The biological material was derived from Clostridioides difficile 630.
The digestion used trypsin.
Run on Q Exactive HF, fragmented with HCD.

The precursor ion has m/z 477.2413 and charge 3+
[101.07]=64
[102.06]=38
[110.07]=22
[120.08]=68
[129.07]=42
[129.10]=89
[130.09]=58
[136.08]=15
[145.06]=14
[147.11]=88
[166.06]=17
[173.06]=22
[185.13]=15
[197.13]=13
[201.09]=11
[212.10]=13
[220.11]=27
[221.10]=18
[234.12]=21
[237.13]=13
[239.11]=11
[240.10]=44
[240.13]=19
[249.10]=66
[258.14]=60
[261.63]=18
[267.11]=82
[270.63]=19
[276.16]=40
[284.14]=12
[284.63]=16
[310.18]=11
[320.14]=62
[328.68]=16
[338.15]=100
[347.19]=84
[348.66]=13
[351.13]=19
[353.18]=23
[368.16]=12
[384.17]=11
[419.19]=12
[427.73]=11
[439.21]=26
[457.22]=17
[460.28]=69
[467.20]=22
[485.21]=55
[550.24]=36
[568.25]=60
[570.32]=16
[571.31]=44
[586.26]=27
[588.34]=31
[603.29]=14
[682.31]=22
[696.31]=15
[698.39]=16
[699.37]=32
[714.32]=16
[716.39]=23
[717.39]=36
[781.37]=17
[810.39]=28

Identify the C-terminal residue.
Lysine [K].

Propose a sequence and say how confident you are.
#1 EHAFTQQQLAEK	99%

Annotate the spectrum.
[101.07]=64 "Imm-Q"
[102.06]=38 "a1"
[110.07]=22 "Imm-H"
[120.08]=68 "Imm-F"
[129.07]=42 "unknown"
[129.10]=89 "y1-H2O"
[130.09]=58 "y1-NH3"
[136.08]=15 "unknown"
[145.06]=14 "unknown"
[147.11]=88 "y1"
[166.06]=17 "unknown"
[173.06]=22 "unknown"
[185.13]=15 "int LA"
[197.13]=13 "unknown"
[201.09]=11 "int AE"
[212.10]=13 "unknown"
[220.11]=27 "unknown"
[221.10]=18 "unknown"
[234.12]=21 "unknown"
[237.13]=13 "unknown"
[239.11]=11 "a2"
[240.10]=44 "unknown"
[240.13]=19 "unknown"
[249.10]=66 "b2-H2O"
[258.14]=60 "y2-H2O"
[261.63]=18 "unknown"
[267.11]=82 "b2"
[270.63]=19 "unknown"
[276.16]=40 "y2"
[284.14]=12 "unknown"
[284.63]=16 "b5-H2O++"
[310.18]=11 "unknown"
[320.14]=62 "b3-H2O"
[328.68]=16 "unknown"
[338.15]=100 "b3"
[347.19]=84 "y3"
[348.66]=13 "b6-H2O++"
[351.13]=19 "unknown"
[353.18]=23 "unknown"
[368.16]=12 "unknown"
[384.17]=11 "unknown"
[419.19]=12 "unknown"
[427.73]=11 "unknown"
[439.21]=26 "unknown"
[457.22]=17 "a4"
[460.28]=69 "y4"
[467.20]=22 "b4-H2O"
[485.21]=55 "b4"
[550.24]=36 "unknown"
[568.25]=60 "b5-H2O"
[570.32]=16 "y5-H2O"
[571.31]=44 "y5-NH3"
[586.26]=27 "b5"
[588.34]=31 "y5"
[603.29]=14 "unknown"
[682.31]=22 "unknown"
[696.31]=15 "b6-H2O"
[698.39]=16 "y6-H2O"
[699.37]=32 "y6-NH3"
[714.32]=16 "b6"
[716.39]=23 "y6"
[717.39]=36 "unknown"
[781.37]=17 "unknown"
[810.39]=28 "unknown"